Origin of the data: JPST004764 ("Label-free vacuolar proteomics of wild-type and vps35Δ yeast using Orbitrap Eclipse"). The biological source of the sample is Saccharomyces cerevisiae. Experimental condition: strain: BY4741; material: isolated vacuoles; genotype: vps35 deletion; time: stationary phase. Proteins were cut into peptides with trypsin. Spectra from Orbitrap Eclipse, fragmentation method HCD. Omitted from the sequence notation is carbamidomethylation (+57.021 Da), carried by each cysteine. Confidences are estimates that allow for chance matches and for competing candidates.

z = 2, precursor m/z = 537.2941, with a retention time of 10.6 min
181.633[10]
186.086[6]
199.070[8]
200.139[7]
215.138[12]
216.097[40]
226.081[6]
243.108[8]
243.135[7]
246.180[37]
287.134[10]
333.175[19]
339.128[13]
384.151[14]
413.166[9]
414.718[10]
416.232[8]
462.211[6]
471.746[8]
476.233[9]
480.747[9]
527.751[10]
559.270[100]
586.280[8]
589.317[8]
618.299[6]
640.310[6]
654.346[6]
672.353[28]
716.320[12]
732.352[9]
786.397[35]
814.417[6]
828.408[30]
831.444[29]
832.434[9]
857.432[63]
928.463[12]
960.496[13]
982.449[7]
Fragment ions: 246.180 y2, 476.233 y4, 589.317 y5, 831.444 y7, 416.232 y7(2+), 960.496 y8, 480.747 y8(2+), 243.135 b2, 828.408 b7, 814.417 y7-17, 471.746 y8-18(2+), 215.138 a2
Peptide candidates:
- IENKIDDVK (confidence 0.99)
Modifications: none
Mass error: -2.6 ppm
Matched intensity: 27%
From protein: FACT complex subunit SPT16 (SPT16, P32558)
Residues: 221-229
Residues the ladder does not order: N3-K4, V8-K9
Apparently also in the isolation window: TNANLPEGEK [z=2] - 216.097 b2, 287.134 b3, 333.175 y3, 559.270 y5, 672.353 y6, 786.397 y7, 857.432 y8